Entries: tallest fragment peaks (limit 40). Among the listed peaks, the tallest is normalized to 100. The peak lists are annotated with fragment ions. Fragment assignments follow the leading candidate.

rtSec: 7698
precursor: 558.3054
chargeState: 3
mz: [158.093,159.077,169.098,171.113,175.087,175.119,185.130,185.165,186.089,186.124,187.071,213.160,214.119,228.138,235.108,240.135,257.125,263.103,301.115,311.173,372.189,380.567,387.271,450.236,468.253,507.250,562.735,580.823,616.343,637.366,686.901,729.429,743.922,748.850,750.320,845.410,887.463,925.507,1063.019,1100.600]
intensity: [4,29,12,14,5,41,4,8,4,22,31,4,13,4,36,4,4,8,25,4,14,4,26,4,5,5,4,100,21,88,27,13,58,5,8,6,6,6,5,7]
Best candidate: unidentified
Observed mass: 1671.894 Da

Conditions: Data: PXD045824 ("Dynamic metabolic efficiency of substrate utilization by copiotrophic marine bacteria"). Species listed for the study: Alteromonas macleodii and Ruegeria pomeroyi DSS-3. Recorded for this sample: strain: DSS-3; material: cells; medium: acetate. Cleavage enzyme: trypsin. The instrument in this experiment was Orbitrap Fusion.